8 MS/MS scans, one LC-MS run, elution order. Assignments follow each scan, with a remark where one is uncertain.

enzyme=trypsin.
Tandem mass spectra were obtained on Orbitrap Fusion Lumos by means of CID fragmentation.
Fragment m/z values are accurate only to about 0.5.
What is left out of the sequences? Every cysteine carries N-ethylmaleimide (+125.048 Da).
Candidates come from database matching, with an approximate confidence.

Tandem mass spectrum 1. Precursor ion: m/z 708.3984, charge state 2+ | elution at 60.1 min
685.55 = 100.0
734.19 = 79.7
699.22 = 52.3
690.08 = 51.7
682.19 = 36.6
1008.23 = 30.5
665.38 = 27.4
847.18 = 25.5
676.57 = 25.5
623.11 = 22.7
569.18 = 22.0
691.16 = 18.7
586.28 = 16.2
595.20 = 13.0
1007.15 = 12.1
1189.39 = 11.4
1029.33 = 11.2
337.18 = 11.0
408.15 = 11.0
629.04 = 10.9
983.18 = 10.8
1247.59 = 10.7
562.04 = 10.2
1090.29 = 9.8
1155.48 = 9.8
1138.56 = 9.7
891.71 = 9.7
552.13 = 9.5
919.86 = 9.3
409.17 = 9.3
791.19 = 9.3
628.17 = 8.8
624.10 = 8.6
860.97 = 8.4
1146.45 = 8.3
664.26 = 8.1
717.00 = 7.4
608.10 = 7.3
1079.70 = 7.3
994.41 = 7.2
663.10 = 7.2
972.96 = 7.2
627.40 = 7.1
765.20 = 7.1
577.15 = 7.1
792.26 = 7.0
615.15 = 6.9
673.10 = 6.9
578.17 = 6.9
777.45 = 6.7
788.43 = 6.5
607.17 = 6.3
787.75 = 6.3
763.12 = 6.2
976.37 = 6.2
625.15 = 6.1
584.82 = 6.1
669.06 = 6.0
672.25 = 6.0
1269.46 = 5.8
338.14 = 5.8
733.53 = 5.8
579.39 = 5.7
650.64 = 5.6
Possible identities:
1. IIVNEIPYNVNK | fairly high, 95%
Molecular formula: C65H106N16O19; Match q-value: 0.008; Measured neutral mass: 1414.782 Da
Matched peaks:
685.55 = 100.0 unassigned
734.19 = 79.7 y6+
699.22 = 52.3 precursor-H2O++
690.08 = 51.7 unassigned
682.19 = 36.6 b6+
1008.23 = 30.5 unassigned
665.38 = 27.4 unassigned
847.18 = 25.5 y7+
676.57 = 25.5 unassigned
623.11 = 22.7 unassigned
569.18 = 22.0 b5+
691.16 = 18.7 unassigned
586.28 = 16.2 y10-H2O++
595.20 = 13.0 y10++
1007.15 = 12.1 unassigned
1189.39 = 11.4 y10+
1029.33 = 11.2 unassigned
337.18 = 11.0 unassigned
408.15 = 11.0 unassigned
629.04 = 10.9 unassigned
983.18 = 10.8 unassigned
1247.59 = 10.7 unassigned
562.04 = 10.2 unassigned
1090.29 = 9.8 y9+
1155.48 = 9.8 b10+
1138.56 = 9.7 unassigned
891.71 = 9.7 unassigned
552.13 = 9.5 b5-NH3+
919.86 = 9.3 unassigned
409.17 = 9.3 unassigned
791.19 = 9.3 unassigned
628.17 = 8.8 unassigned
624.10 = 8.6 unassigned
860.97 = 8.4 unassigned
1146.45 = 8.3 unassigned
664.26 = 8.1 b6-H2O+
717.00 = 7.4 unassigned
608.10 = 7.3 unassigned
1079.70 = 7.3 unassigned
994.41 = 7.2 unassigned
663.10 = 7.2 unassigned
972.96 = 7.2 unassigned
627.40 = 7.1 unassigned
765.20 = 7.1 unassigned
577.15 = 7.1 unassigned
792.26 = 7.0 unassigned
615.15 = 6.9 unassigned
673.10 = 6.9 unassigned
578.17 = 6.9 unassigned
777.45 = 6.7 unassigned
788.43 = 6.5 unassigned
607.17 = 6.3 unassigned
787.75 = 6.3 unassigned
763.12 = 6.2 unassigned
976.37 = 6.2 y8+
625.15 = 6.1 unassigned
584.82 = 6.1 unassigned
669.06 = 6.0 unassigned
672.25 = 6.0 unassigned
1269.46 = 5.8 b11+
338.14 = 5.8 unassigned
733.53 = 5.8 unassigned
579.39 = 5.7 unassigned
650.64 = 5.6 unassigned

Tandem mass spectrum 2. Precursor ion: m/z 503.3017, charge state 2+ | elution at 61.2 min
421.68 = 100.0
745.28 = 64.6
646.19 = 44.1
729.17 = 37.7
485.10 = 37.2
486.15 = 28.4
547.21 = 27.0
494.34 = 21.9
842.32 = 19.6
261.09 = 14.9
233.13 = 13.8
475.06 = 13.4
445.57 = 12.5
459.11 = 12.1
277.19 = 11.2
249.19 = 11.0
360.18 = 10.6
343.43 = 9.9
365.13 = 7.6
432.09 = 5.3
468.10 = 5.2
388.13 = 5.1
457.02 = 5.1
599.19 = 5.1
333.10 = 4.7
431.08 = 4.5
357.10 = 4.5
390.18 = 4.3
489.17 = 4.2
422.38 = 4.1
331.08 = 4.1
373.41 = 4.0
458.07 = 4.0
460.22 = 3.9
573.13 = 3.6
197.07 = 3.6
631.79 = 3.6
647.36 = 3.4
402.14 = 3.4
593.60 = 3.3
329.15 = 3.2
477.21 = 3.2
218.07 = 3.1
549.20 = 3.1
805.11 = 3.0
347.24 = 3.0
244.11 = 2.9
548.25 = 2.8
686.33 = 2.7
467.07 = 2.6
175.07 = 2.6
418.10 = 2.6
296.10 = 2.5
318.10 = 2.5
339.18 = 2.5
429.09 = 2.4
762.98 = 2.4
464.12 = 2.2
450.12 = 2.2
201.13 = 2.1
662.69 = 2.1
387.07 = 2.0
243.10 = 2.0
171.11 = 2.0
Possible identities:
1. YPVVSISLK | fairly high, 85%
Molecular formula: C48H80N10O13; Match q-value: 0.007; Measured neutral mass: 1004.589 Da
Matched peaks:
421.68 = 100.0 y8++
745.28 = 64.6 y7+
646.19 = 44.1 y6+
729.17 = 37.7 unassigned
485.10 = 37.2 unassigned
486.15 = 28.4 unassigned
547.21 = 27.0 y5+
494.34 = 21.9 precursor-H2O++
842.32 = 19.6 y8+
261.09 = 14.9 b2+
233.13 = 13.8 a2+
475.06 = 13.4 unassigned
445.57 = 12.5 unassigned
459.11 = 12.1 b4+
277.19 = 11.2 unassigned
249.19 = 11.0 unassigned
360.18 = 10.6 b3+
343.43 = 9.9 unassigned
365.13 = 7.6 unassigned
432.09 = 5.3 unassigned
468.10 = 5.2 unassigned
388.13 = 5.1 unassigned
457.02 = 5.1 unassigned
599.19 = 5.1 unassigned
333.10 = 4.7 unassigned
431.08 = 4.5 unassigned
357.10 = 4.5 unassigned
390.18 = 4.3 unassigned
489.17 = 4.2 unassigned
422.38 = 4.1 unassigned
331.08 = 4.1 unassigned
373.41 = 4.0 unassigned
458.07 = 4.0 unassigned
460.22 = 3.9 unassigned
573.13 = 3.6 unassigned
197.07 = 3.6 unassigned
631.79 = 3.6 unassigned
647.36 = 3.4 y6+ iso1
402.14 = 3.4 unassigned
593.60 = 3.3 unassigned
329.15 = 3.2 y3-H2O+
477.21 = 3.2 unassigned
218.07 = 3.1 unassigned
549.20 = 3.1 unassigned
805.11 = 3.0 unassigned
347.24 = 3.0 y3+
244.11 = 2.9 unassigned
548.25 = 2.8 y5+ iso1
686.33 = 2.7 unassigned
467.07 = 2.6 unassigned
175.07 = 2.6 unassigned
418.10 = 2.6 unassigned
296.10 = 2.5 unassigned
318.10 = 2.5 unassigned
339.18 = 2.5 unassigned
429.09 = 2.4 unassigned
762.98 = 2.4 unassigned
464.12 = 2.2 unassigned
450.12 = 2.2 unassigned
201.13 = 2.1 unassigned
662.69 = 2.1 unassigned
387.07 = 2.0 unassigned
243.10 = 2.0 unassigned
171.11 = 2.0 unassigned

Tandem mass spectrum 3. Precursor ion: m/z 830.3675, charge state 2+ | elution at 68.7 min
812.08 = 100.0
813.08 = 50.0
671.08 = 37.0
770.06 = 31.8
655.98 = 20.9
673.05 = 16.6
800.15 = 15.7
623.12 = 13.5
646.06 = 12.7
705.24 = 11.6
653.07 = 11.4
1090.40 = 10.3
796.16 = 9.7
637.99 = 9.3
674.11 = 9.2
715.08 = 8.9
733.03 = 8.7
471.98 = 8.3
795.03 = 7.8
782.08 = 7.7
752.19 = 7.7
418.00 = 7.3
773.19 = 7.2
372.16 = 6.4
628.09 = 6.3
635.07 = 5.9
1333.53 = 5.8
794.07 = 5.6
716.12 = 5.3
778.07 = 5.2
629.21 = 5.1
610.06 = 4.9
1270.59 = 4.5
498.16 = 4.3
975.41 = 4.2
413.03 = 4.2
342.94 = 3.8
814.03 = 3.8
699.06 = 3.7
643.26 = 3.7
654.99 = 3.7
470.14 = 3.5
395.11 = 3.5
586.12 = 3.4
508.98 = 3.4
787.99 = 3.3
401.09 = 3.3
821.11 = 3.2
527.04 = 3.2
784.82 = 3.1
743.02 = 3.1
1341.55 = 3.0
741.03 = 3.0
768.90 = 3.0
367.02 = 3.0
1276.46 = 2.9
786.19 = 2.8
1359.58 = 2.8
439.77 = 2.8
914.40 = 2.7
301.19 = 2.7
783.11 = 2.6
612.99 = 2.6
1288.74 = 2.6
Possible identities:
1. NPDGSVDYAQDFFGK | fairly high, 85%
Molecular formula: C74H102N18O26; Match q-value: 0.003; Measured neutral mass: 1658.720 Da
Matched peaks:
812.08 = 100.0 y7+
813.08 = 50.0 y7+ iso1
671.08 = 37.0 unassigned
770.06 = 31.8 unassigned
655.98 = 20.9 unassigned
673.05 = 16.6 unassigned
800.15 = 15.7 unassigned
623.12 = 13.5 unassigned
646.06 = 12.7 unassigned
705.24 = 11.6 unassigned
653.07 = 11.4 unassigned
1090.40 = 10.3 y9+
796.16 = 9.7 unassigned
637.99 = 9.3 unassigned
674.11 = 9.2 unassigned
715.08 = 8.9 unassigned
733.03 = 8.7 unassigned
471.98 = 8.3 unassigned
795.03 = 7.8 unassigned
782.08 = 7.7 unassigned
752.19 = 7.7 unassigned
418.00 = 7.3 unassigned
773.19 = 7.2 unassigned
372.16 = 6.4 unassigned
628.09 = 6.3 unassigned
635.07 = 5.9 unassigned
1333.53 = 5.8 y12+
794.07 = 5.6 unassigned
716.12 = 5.3 unassigned
778.07 = 5.2 unassigned
629.21 = 5.1 unassigned
610.06 = 4.9 unassigned
1270.59 = 4.5 unassigned
498.16 = 4.3 y4+
975.41 = 4.2 y8+
413.03 = 4.2 unassigned
342.94 = 3.8 unassigned
814.03 = 3.8 unassigned
699.06 = 3.7 unassigned
643.26 = 3.7 unassigned
654.99 = 3.7 unassigned
470.14 = 3.5 unassigned
395.11 = 3.5 unassigned
586.12 = 3.4 unassigned
508.98 = 3.4 unassigned
787.99 = 3.3 unassigned
401.09 = 3.3 unassigned
821.11 = 3.2 unassigned
527.04 = 3.2 unassigned
784.82 = 3.1 unassigned
743.02 = 3.1 unassigned
1341.55 = 3.0 unassigned
741.03 = 3.0 unassigned
768.90 = 3.0 unassigned
367.02 = 3.0 b4-NH3+
1276.46 = 2.9 y11+
786.19 = 2.8 unassigned
1359.58 = 2.8 unassigned
439.77 = 2.8 unassigned
914.40 = 2.7 unassigned
301.19 = 2.7 unassigned
783.11 = 2.6 unassigned
612.99 = 2.6 unassigned
1288.74 = 2.6 unassigned

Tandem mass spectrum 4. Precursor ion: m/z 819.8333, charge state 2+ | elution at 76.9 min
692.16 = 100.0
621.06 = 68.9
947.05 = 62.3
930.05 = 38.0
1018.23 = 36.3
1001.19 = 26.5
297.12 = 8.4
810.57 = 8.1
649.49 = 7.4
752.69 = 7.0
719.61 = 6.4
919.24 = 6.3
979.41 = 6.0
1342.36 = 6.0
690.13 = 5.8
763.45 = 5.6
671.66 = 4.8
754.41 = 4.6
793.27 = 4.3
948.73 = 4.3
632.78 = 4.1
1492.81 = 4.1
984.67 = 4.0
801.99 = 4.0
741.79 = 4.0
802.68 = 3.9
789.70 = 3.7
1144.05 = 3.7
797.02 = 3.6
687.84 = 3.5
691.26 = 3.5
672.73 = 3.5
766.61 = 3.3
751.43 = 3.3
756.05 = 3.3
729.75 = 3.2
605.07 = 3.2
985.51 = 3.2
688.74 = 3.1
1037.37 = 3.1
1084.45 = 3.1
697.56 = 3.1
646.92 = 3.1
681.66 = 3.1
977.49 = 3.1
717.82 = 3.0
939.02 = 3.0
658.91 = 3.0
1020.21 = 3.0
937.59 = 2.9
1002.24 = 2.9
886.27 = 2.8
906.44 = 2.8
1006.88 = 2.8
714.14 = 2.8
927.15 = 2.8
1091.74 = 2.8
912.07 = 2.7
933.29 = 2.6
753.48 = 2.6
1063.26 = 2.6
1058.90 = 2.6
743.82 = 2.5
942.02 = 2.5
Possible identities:
1. DNMEDDNIAPNLYD | medium, 75%
Measured neutral mass: 1637.652 Da
Matched peaks:
692.16 = 100.0 y6+
621.06 = 68.9 y5+
947.05 = 62.3 b8+
930.05 = 38.0 b8-NH3+
1018.23 = 36.3 b9+
1001.19 = 26.5 b9-NH3+
297.12 = 8.4 y2+
810.57 = 8.1 precursor-H2O++
649.49 = 7.4 unassigned
752.69 = 7.0 unassigned
719.61 = 6.4 unassigned
919.24 = 6.3 y8+
979.41 = 6.0 unassigned
1342.36 = 6.0 b12+
690.13 = 5.8 unassigned
763.45 = 5.6 unassigned
671.66 = 4.8 unassigned
754.41 = 4.6 unassigned
793.27 = 4.3 unassigned
948.73 = 4.3 unassigned
632.78 = 4.1 unassigned
1492.81 = 4.1 unassigned
984.67 = 4.0 unassigned
801.99 = 4.0 unassigned
741.79 = 4.0 unassigned
802.68 = 3.9 unassigned
789.70 = 3.7 unassigned
1144.05 = 3.7 unassigned
797.02 = 3.6 unassigned
687.84 = 3.5 unassigned
691.26 = 3.5 unassigned
672.73 = 3.5 unassigned
766.61 = 3.3 unassigned
751.43 = 3.3 unassigned
756.05 = 3.3 unassigned
729.75 = 3.2 unassigned
605.07 = 3.2 b5+
985.51 = 3.2 unassigned
688.74 = 3.1 unassigned
1037.37 = 3.1 unassigned
1084.45 = 3.1 unassigned
697.56 = 3.1 unassigned
646.92 = 3.1 unassigned
681.66 = 3.1 unassigned
977.49 = 3.1 unassigned
717.82 = 3.0 unassigned
939.02 = 3.0 unassigned
658.91 = 3.0 unassigned
1020.21 = 3.0 unassigned
937.59 = 2.9 unassigned
1002.24 = 2.9 b9-NH3+ iso1
886.27 = 2.8 unassigned
906.44 = 2.8 unassigned
1006.88 = 2.8 unassigned
714.14 = 2.8 unassigned
927.15 = 2.8 unassigned
1091.74 = 2.8 unassigned
912.07 = 2.7 unassigned
933.29 = 2.6 unassigned
753.48 = 2.6 unassigned
1063.26 = 2.6 unassigned
1058.90 = 2.6 unassigned
743.82 = 2.5 unassigned
942.02 = 2.5 unassigned

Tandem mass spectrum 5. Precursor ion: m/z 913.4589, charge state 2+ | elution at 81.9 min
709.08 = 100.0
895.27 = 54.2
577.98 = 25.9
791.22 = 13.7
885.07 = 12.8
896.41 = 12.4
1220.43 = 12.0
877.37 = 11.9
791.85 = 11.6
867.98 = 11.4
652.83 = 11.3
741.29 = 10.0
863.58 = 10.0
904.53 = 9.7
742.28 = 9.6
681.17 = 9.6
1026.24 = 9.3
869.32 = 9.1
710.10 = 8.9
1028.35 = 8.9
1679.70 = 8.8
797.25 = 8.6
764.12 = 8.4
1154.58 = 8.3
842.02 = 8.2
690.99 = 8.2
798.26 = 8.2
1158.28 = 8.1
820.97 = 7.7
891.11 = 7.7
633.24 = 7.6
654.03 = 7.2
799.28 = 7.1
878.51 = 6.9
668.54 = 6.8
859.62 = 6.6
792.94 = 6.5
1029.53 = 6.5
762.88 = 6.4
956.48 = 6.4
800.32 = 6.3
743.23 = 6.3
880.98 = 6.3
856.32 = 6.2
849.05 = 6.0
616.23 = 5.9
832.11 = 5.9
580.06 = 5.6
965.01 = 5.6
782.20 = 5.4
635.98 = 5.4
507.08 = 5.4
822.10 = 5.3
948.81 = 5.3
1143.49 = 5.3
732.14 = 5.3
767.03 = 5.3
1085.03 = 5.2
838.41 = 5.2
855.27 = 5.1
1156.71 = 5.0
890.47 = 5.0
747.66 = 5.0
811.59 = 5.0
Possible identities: unidentified
Measured neutral mass: 1824.903 Da

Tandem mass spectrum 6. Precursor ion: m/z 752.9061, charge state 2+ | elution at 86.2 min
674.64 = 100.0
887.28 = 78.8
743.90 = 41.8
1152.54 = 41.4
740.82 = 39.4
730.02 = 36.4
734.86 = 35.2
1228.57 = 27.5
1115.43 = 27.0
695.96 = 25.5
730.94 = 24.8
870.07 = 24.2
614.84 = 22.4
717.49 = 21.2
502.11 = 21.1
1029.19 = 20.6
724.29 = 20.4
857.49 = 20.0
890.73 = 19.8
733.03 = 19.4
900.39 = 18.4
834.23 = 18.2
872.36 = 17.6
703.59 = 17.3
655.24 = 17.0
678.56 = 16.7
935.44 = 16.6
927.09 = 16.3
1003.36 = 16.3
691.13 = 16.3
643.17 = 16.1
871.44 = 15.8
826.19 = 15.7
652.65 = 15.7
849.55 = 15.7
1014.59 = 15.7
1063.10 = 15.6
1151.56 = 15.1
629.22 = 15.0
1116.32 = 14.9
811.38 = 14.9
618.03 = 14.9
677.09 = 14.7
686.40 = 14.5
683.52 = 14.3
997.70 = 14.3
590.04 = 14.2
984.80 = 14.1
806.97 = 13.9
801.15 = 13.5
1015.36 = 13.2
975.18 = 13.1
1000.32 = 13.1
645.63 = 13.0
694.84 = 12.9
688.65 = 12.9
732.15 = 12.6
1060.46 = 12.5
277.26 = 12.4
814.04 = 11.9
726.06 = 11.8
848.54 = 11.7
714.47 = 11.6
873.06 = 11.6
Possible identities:
1. IYLDIDENQIIR | low, 45%
Measured neutral mass: 1503.798 Da
Matched peaks:
674.64 = 100.0 unassigned
887.28 = 78.8 y7+
743.90 = 41.8 precursor-H2O++
1152.54 = 41.4 unassigned
740.82 = 39.4 unassigned
730.02 = 36.4 unassigned
734.86 = 35.2 unassigned
1228.57 = 27.5 y10+
1115.43 = 27.0 y9+
695.96 = 25.5 unassigned
730.94 = 24.8 unassigned
870.07 = 24.2 unassigned
614.84 = 22.4 y10++
717.49 = 21.2 unassigned
502.11 = 21.1 unassigned
1029.19 = 20.6 unassigned
724.29 = 20.4 unassigned
857.49 = 20.0 unassigned
890.73 = 19.8 unassigned
733.03 = 19.4 unassigned
900.39 = 18.4 unassigned
834.23 = 18.2 unassigned
872.36 = 17.6 unassigned
703.59 = 17.3 unassigned
655.24 = 17.0 unassigned
678.56 = 16.7 unassigned
935.44 = 16.6 unassigned
927.09 = 16.3 unassigned
1003.36 = 16.3 unassigned
691.13 = 16.3 unassigned
643.17 = 16.1 y5+
871.44 = 15.8 unassigned
826.19 = 15.7 unassigned
652.65 = 15.7 unassigned
849.55 = 15.7 unassigned
1014.59 = 15.7 unassigned
1063.10 = 15.6 unassigned
1151.56 = 15.1 unassigned
629.22 = 15.0 unassigned
1116.32 = 14.9 y9+ iso1
811.38 = 14.9 unassigned
618.03 = 14.9 b5+
677.09 = 14.7 unassigned
686.40 = 14.5 unassigned
683.52 = 14.3 unassigned
997.70 = 14.3 unassigned
590.04 = 14.2 unassigned
984.80 = 14.1 unassigned
806.97 = 13.9 unassigned
801.15 = 13.5 unassigned
1015.36 = 13.2 unassigned
975.18 = 13.1 unassigned
1000.32 = 13.1 y8+
645.63 = 13.0 unassigned
694.84 = 12.9 unassigned
688.65 = 12.9 unassigned
732.15 = 12.6 unassigned
1060.46 = 12.5 unassigned
277.26 = 12.4 unassigned
814.04 = 11.9 unassigned
726.06 = 11.8 unassigned
848.54 = 11.7 unassigned
714.47 = 11.6 unassigned
873.06 = 11.6 unassigned

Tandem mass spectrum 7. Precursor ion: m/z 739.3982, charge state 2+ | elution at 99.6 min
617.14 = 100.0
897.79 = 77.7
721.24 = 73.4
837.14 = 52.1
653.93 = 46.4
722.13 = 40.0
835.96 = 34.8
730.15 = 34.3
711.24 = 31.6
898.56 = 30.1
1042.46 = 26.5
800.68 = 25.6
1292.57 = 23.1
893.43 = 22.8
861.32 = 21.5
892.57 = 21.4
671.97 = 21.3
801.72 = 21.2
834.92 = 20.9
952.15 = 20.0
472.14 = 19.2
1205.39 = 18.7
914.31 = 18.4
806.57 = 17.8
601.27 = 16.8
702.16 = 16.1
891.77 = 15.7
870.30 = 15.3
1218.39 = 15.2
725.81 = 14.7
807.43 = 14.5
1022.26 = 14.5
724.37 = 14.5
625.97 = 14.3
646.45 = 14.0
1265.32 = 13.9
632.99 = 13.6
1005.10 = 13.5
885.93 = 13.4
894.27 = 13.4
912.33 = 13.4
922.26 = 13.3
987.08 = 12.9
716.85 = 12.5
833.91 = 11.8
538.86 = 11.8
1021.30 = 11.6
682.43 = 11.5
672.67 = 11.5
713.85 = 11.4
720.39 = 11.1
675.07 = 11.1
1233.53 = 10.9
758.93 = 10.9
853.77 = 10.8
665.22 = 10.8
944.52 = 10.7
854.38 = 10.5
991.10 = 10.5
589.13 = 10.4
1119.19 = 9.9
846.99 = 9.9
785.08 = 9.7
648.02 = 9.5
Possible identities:
1. NASYQEIAELVLK | fairly high, 95%
Molecular formula: C66H108N16O22; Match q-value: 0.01; Measured neutral mass: 1476.782 Da
Matched peaks:
617.14 = 100.0 unassigned
897.79 = 77.7 unassigned
721.24 = 73.4 unassigned
837.14 = 52.1 unassigned
653.93 = 46.4 unassigned
722.13 = 40.0 unassigned
835.96 = 34.8 unassigned
730.15 = 34.3 precursor-H2O++
711.24 = 31.6 unassigned
898.56 = 30.1 unassigned
1042.46 = 26.5 y9+
800.68 = 25.6 unassigned
1292.57 = 23.1 y11+
893.43 = 22.8 unassigned
861.32 = 21.5 unassigned
892.57 = 21.4 unassigned
671.97 = 21.3 unassigned
801.72 = 21.2 unassigned
834.92 = 20.9 unassigned
952.15 = 20.0 unassigned
472.14 = 19.2 y4+
1205.39 = 18.7 y10+
914.31 = 18.4 y8+
806.57 = 17.8 unassigned
601.27 = 16.8 y5+
702.16 = 16.1 unassigned
891.77 = 15.7 unassigned
870.30 = 15.3 unassigned
1218.39 = 15.2 b11+
725.81 = 14.7 unassigned
807.43 = 14.5 unassigned
1022.26 = 14.5 unassigned
724.37 = 14.5 unassigned
625.97 = 14.3 unassigned
646.45 = 14.0 unassigned
1265.32 = 13.9 unassigned
632.99 = 13.6 unassigned
1005.10 = 13.5 unassigned
885.93 = 13.4 unassigned
894.27 = 13.4 unassigned
912.33 = 13.4 unassigned
922.26 = 13.3 unassigned
987.08 = 12.9 unassigned
716.85 = 12.5 unassigned
833.91 = 11.8 unassigned
538.86 = 11.8 unassigned
1021.30 = 11.6 unassigned
682.43 = 11.5 y12++
672.67 = 11.5 unassigned
713.85 = 11.4 unassigned
720.39 = 11.1 unassigned
675.07 = 11.1 b6-H2O+
1233.53 = 10.9 unassigned
758.93 = 10.9 unassigned
853.77 = 10.8 unassigned
665.22 = 10.8 unassigned
944.52 = 10.7 unassigned
854.38 = 10.5 unassigned
991.10 = 10.5 unassigned
589.13 = 10.4 unassigned
1119.19 = 9.9 b10+
846.99 = 9.9 unassigned
785.08 = 9.7 unassigned
648.02 = 9.5 unassigned

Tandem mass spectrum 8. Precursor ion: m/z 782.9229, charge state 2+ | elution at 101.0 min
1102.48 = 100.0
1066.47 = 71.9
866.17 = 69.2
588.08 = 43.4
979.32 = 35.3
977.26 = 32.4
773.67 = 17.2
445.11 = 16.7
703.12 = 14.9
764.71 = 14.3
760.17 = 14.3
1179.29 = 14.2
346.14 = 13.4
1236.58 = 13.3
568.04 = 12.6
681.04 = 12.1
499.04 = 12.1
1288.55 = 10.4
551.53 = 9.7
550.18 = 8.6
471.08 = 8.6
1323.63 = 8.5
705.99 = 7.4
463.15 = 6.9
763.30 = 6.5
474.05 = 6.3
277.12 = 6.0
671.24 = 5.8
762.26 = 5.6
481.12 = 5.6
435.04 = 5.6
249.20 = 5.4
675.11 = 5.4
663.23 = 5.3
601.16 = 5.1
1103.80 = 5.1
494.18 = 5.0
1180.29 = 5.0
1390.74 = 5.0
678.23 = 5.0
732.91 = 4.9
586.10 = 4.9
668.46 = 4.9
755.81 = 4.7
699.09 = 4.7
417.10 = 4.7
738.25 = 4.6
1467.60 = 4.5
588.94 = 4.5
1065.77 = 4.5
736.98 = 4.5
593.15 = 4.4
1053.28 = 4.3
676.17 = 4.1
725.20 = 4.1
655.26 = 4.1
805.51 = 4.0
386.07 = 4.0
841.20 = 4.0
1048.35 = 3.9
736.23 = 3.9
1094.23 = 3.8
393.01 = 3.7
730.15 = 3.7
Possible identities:
1. YLSVPAEVLVTSMR | fairly high, 95%
Molecular formula: C70H117N17O21S; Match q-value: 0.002; Measured neutral mass: 1563.831 Da
Matched peaks:
1102.48 = 100.0 y10+
1066.47 = 71.9 unassigned
866.17 = 69.2 unassigned
588.08 = 43.4 unassigned
979.32 = 35.3 unassigned
977.26 = 32.4 unassigned
773.67 = 17.2 precursor-H2O++
445.11 = 16.7 b4-H2O+
703.12 = 14.9 unassigned
764.71 = 14.3 unassigned
760.17 = 14.3 b7+
1179.29 = 14.2 unassigned
346.14 = 13.4 b3-H2O+
1236.58 = 13.3 unassigned
568.04 = 12.6 unassigned
681.04 = 12.1 unassigned
499.04 = 12.1 unassigned
1288.55 = 10.4 y12+
551.53 = 9.7 y10++
550.18 = 8.6 unassigned
471.08 = 8.6 unassigned
1323.63 = 8.5 unassigned
705.99 = 7.4 unassigned
463.15 = 6.9 b4+
763.30 = 6.5 unassigned
474.05 = 6.3 unassigned
277.12 = 6.0 b2+
671.24 = 5.8 unassigned
762.26 = 5.6 unassigned
481.12 = 5.6 unassigned
435.04 = 5.6 a4+
249.20 = 5.4 unassigned
675.11 = 5.4 unassigned
663.23 = 5.3 unassigned
601.16 = 5.1 y11++
1103.80 = 5.1 unassigned
494.18 = 5.0 y4+
1180.29 = 5.0 unassigned
1390.74 = 5.0 b13+
678.23 = 5.0 unassigned
732.91 = 4.9 unassigned
586.10 = 4.9 unassigned
668.46 = 4.9 unassigned
755.81 = 4.7 unassigned
699.09 = 4.7 unassigned
417.10 = 4.7 unassigned
738.25 = 4.6 unassigned
1467.60 = 4.5 unassigned
588.94 = 4.5 unassigned
1065.77 = 4.5 unassigned
736.98 = 4.5 unassigned
593.15 = 4.4 y5+
1053.28 = 4.3 unassigned
676.17 = 4.1 unassigned
725.20 = 4.1 unassigned
655.26 = 4.1 unassigned
805.51 = 4.0 unassigned
386.07 = 4.0 unassigned
841.20 = 4.0 unassigned
1048.35 = 3.9 unassigned
736.23 = 3.9 unassigned
1094.23 = 3.8 unassigned
393.01 = 3.7 y3+
730.15 = 3.7 unassigned